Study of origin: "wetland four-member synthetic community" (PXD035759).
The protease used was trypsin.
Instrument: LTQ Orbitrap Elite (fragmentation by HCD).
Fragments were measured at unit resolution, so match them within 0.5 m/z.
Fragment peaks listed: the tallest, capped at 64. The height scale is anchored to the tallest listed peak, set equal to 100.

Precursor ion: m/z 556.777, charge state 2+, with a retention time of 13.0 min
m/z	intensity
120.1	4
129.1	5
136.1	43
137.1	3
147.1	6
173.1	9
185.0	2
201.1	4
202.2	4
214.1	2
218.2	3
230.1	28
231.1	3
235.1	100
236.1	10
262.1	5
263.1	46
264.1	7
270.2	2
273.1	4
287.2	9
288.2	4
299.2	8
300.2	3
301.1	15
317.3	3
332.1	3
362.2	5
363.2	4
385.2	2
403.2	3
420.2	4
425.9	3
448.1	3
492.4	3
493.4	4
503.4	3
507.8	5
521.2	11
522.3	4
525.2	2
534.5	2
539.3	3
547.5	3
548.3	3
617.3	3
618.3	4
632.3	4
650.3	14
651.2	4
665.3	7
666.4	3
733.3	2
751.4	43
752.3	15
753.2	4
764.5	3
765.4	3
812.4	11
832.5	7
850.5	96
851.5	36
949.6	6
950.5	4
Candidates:
  YVVTEGTTDK (99%)
Chemical formula: C48H77N11O19
Theoretical neutral mass: 1111.5397 Da
Share of listed intensity explained: 56%
Backbone bonds with an ion: 8 of 9
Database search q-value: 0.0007
Protein: SLH domain-containing protein (Ccel_3398, B8I1Q1)
Organism: Ruminiclostridium cellulolyticum
Order not shown by the fragments: G6-T7
Assignments: 147.1 is y1 | 262.1 is y2 | 363.2 is y3 | 521.2 is y5 | 650.3 is y6 | 751.4 is y7 | 850.5 is y8 | 949.6 is y9 | 263.1 is b2 | 362.2 is b3 | 129.1 is y1-H2O | 832.5 is y8-H2O | 235.1 is a2 | 522.3 is y5 isotope | 651.2 is y6 isotope | 752.3 is y7 isotope | 950.5 is y9 isotope